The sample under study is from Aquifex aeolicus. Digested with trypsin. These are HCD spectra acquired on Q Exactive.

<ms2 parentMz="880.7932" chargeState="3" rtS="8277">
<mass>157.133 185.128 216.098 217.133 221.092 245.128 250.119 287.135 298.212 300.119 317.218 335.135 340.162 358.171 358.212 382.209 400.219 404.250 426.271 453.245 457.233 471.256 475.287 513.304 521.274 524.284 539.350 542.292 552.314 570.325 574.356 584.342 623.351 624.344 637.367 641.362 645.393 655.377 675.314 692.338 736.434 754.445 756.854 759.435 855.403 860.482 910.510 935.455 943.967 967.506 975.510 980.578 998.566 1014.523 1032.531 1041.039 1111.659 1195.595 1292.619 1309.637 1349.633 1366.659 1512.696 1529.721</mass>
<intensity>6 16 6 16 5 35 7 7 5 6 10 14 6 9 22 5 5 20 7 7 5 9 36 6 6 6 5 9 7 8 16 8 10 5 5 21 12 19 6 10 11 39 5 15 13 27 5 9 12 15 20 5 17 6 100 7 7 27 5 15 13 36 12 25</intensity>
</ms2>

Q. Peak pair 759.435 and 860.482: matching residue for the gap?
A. It works out to 101.047, which fits threonine (T) (residue mass 101.048).

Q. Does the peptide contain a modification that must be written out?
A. No.

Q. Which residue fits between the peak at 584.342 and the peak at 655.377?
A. Observed difference: 71.035. Matching residue: alanine (A). Residue mass: 71.037.

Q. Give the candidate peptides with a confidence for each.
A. LALSQAAVPFIYGNYGDTNAVASGLK
Confidence: 99%

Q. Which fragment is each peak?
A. a2 157.133, b2 185.128, internal SQ 216.098, internal PF-CO 217.133, internal YG 221.092, internal PF 245.128, internal SQA 287.135, b3 298.212, y3 317.218, internal YGN 335.135, internal SQAA 358.171, internal PFI 358.212, internal ALSQ 400.219, y4 404.250, y5 475.287, b5 513.304, internal PFIY 521.274, y6 574.356, b6 584.342, b7-H2O 637.367, y7 645.393, b7 655.377, y14-NH3(2+) 675.314, internal PFIYGN 692.338, b8-H2O 736.434, b8 754.445, y15-NH3(2+) 756.854, y8 759.435, y9 860.482, y18-NH3(2+) 935.455, y18(2+) 943.967, y10 975.510, b10 998.566, y11-H2O 1014.523, y11 1032.531, b11 1111.659, y12 1195.595, y13-NH3 1292.619, y13 1309.637, y14-NH3 1349.633, y14 1366.659, y15-NH3 1512.696, y15 1529.721

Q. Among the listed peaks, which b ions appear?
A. b2, b3, b5, b6, b7, b8, b10 and b11.